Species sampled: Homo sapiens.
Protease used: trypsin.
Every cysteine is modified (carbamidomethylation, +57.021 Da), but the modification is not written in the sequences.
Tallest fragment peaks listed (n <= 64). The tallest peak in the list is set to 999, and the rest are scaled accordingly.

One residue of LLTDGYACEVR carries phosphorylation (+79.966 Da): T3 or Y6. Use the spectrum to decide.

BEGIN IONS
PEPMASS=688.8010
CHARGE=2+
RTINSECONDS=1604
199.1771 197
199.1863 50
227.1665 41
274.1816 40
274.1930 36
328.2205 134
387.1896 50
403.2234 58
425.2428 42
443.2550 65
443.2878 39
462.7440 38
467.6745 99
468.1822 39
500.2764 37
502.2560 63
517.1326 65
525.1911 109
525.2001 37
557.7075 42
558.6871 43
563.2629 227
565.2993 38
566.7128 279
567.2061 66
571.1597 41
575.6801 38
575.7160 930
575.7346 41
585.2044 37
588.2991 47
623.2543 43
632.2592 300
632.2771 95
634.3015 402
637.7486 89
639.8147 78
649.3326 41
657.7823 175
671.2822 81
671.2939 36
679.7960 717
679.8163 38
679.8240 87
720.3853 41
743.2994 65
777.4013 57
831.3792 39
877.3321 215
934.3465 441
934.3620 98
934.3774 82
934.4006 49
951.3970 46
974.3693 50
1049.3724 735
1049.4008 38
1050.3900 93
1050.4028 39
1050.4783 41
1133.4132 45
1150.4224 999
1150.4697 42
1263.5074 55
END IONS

The modification sits at Y6, so the peptide is LLTDGY(ph)ACEVR. Modification at Y6 explains y6 at 877.3321, y7 at 934.3465 and y8 at 1049.3724; modification at T3 does not.

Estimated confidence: confident, 99%
Ions assigned:
| m/z | ion |
|---|---|
| 199.18 | a2 |
| 328.22 | b3 |
| 387.19 | int. LTDG |
| 403.22 | y3 |
| 425.24 | b4-H2O |
| 443.26 | b4 |
| 467.67 | y7^2 |
| 500.28 | b5 |
| 517.13 | int. TDGY(ph) |
| 525.19 | y8^2 |
| 563.26 | y4 |
| 566.71 | y9-H2O^2 |
| 567.21 | y9-NH3^2 |
| 575.72 | y9^2 |
| 623.25 | y10-H2O^2 |
| 632.26 | y10^2 |
| 634.30 | y5 |
| 639.81 | precursor-H3PO4^2 |
| 679.80 | precursor-H2O^2 |
| 743.30 | b6 |
| 877.33 | y6 |
| 934.35 | y7 |
| 974.37 | b8 |
| 1049.37 | y8 |
| 1133.41 | y9-NH3 |
| 1150.42 | y9 |
| 1263.51 | y10 |